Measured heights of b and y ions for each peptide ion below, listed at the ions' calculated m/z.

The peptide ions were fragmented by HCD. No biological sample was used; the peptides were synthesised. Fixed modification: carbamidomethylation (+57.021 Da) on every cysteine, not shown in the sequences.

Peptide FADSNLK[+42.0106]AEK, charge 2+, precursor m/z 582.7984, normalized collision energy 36
147.113	40	y(1)
219.113	60	b(2)
276.155	18	y(2)
334.140	23	b(3)
347.193	53	y(3)
421.172	2	b(4)
517.298	77	y(4)
630.382	41	y(5)
744.425	29	y(6)
831.457	55	y(7)
946.484	100	y(8)
1017.521	53	y(9)

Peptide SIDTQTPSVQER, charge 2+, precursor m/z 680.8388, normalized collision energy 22
175.119	3	y(1)
201.123	14	b(2)
304.162	4	y(2)
316.150	13	b(3)
417.198	15	b(4)
432.220	11	y(3)
472.743	2	y(8)++
523.267	6	y(9)++
531.289	2	y(4)
545.257	14	b(5)
580.781	10	y(10)++
618.321	4	y(5)
646.304	32	b(6)
715.373	100	y(6)
816.421	53	y(7)
929.457	3	b(9)
944.480	15	y(8)
1045.527	8	y(9)
1160.554	16	y(10)

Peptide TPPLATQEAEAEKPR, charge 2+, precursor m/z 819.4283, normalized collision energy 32
175.119	4	y(1)
199.108	34	b(2)
272.172	15	y(2)
296.160	19	b(3)
400.267	21	y(3)
409.245	13	b(4)
480.282	16	b(5)
529.309	5	y(4)
581.329	3	b(6)
600.346	16	y(5)
615.310	6	y(11)++
671.852	3	y(12)++
709.388	2	b(7)
720.378	30	y(13)++
729.389	9	y(6)
768.904	100	y(14)++
800.426	23	y(7)
838.430	2	b(8)
909.468	2	b(9)
929.469	21	y(8)
1038.510	1	b(10)
1057.527	18	y(9)
1158.575	45	y(10)
1229.612	39	y(11)
1342.696	15	y(12)
1439.749	85	y(13)

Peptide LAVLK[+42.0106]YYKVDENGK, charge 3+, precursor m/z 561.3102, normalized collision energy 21
185.128	18	b(2)
284.197	6	b(3)
395.209	2	y(7)++
476.740	1	y(8)++
511.308	1	b(8)++
558.272	3	y(9)++
562.247	2	y(5)
567.386	1	b(5)
643.325	14	y(10)++
661.315	3	y(6)
699.867	36	y(11)++
749.401	100	y(12)++
784.920	40	y(13)++
893.513	1	b(7)

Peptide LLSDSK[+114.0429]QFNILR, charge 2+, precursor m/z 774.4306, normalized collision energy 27
175.119	28	y(1)
227.175	32	b(2)
288.203	31	y(2)
314.207	6	b(3)
401.287	13	y(3)
429.234	9	b(4)
515.330	26	y(4)
516.266	4	b(5)
516.801	8	y(7)++
560.317	23	y(8)++
617.831	10	y(9)++
661.347	100	y(10)++
662.398	42	y(5)
717.889	44	y(11)++
758.404	10	b(6)
790.457	54	y(6)
886.463	8	b(7)
1032.595	22	y(7)
1033.531	11	b(8)
1119.627	37	y(8)
1147.574	7	b(9)
1234.654	24	y(9)
1260.658	9	b(10)
1321.686	68	y(10)

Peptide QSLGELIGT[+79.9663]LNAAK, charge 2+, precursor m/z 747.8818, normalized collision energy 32
147.113	82	y(1)
216.098	64	b(2)
218.150	29	y(2)
289.187	37	y(3)
329.182	34	b(3)
403.230	59	y(4)
516.314	33	y(5)
628.330	26	b(6)
741.414	60	b(7)
754.349	91	y(7)
867.434	100	y(8)
980.518	53	y(9)
1166.582	37	y(11)